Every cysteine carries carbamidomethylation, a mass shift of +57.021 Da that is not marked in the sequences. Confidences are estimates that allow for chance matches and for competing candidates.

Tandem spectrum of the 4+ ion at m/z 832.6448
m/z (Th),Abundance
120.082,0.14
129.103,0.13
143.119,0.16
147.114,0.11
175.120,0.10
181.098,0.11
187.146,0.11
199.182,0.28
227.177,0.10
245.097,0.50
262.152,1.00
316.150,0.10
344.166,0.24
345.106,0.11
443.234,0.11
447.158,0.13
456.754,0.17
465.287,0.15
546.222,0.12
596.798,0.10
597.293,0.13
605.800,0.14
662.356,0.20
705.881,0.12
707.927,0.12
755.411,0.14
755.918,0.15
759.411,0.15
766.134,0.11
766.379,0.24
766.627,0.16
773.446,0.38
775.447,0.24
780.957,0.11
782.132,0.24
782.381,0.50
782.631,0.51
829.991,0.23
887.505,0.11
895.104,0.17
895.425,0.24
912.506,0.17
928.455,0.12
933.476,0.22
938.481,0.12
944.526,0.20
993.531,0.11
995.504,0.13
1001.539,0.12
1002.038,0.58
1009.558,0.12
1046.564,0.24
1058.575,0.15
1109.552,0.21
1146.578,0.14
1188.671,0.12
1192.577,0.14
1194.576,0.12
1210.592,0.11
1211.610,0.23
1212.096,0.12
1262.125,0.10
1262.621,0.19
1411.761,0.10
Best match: SDPM(+15.99)VVCTMEESGEHIVAGAGELHLEICLK
Certainty: very likely, 90%
Other contenders: -
Monoisotopic mass: 3326.5291 Da | Precursor mass error: +6.3 ppm | Share of listed intensity explained: 30% | Backbone bonds with an ion: 12 of 29
Assignments:
129.103 y1-H2O
147.114 y1
447.158 b4
456.754 y7²⁺
546.222 b5
662.356 y5
705.881 y13²⁺
755.411 y14²⁺
755.918 y14²⁺ isotope
775.447 y6
782.132 y28⁴⁺
782.381 y28⁴⁺ isotope
782.631 y28⁴⁺ 2nd isotope
895.104 y24³⁺
912.506 y7
1211.610 y22²⁺
1262.125 y23²⁺
1262.621 y23²⁺ isotope

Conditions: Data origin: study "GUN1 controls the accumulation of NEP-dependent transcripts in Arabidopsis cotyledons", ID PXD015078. The sample was taken from Arabidopsis thaliana. Conditions of this sample: strain: Col-0; genotype: wild type; material: seedlings (cotyledons); treatment: lincomycin; time: 6 days after sowing; extract: soluble protein fraction. Protein cleavage by trypsin. Instrument of acquisition: Q Exactive.